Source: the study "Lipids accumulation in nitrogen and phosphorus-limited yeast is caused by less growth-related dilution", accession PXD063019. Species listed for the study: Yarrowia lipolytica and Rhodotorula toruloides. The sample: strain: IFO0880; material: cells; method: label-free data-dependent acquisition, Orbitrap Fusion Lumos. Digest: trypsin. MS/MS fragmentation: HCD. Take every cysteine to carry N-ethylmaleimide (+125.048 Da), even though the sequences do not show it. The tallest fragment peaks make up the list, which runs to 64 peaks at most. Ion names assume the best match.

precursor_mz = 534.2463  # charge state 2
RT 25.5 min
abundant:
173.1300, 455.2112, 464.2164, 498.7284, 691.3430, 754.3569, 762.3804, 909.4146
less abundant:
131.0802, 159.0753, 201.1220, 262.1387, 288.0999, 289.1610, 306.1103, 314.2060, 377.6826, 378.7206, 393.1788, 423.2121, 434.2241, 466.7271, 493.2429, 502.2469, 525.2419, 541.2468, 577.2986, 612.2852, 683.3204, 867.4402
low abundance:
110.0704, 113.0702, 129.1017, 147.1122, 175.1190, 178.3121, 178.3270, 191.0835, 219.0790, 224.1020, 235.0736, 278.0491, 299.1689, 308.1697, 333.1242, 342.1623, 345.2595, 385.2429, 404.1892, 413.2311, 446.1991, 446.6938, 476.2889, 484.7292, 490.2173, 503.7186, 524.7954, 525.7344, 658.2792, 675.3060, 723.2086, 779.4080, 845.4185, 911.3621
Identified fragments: 129.1017 is y1-H2O | 131.0802 is a2 | 147.1122 is y1 | 159.0753 is b2 | 191.0835 is int. M[Oxidation]A-CO | 219.0790 is int. M[Oxidation]A | 235.0736 is int. SM[Oxidation] | 262.1387 is y2 | 288.0999 is b3-H2O | 299.1689 is int. ANL | 306.1103 is b3 | 333.1242 is int. M[Oxidation]AN | 393.1788 is y3 | 423.2121 is y8-CH4SO²⁺ | 446.1991 is y4-H2O | 446.6938 is y8-NH3²⁺ | 455.2112 is y8²⁺ | 464.2164 is y4 | 466.7271 is y9-CH4SO²⁺ | 490.2173 is y9-NH3²⁺ | 498.7284 is y9²⁺ | 502.2469 is p-CH4SO²⁺ | 525.2419 is p-H2O²⁺ | 525.7344 is p-NH3²⁺ | 577.2986 is y5 | 658.2792 is b7-NH3 | 675.3060 is b7 | 691.3430 is y6 | 762.3804 is y7 | 845.4185 is y8-CH4SO | 909.4146 is y8
Best hit: ASM[Oxidation]ANLAMDK, 99%
PTMs: oxidation on M3
Explained intensity: 58%
Backbone bonds with an ion: 9 of 9
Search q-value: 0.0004
Measured neutral mass: 1066.478 Da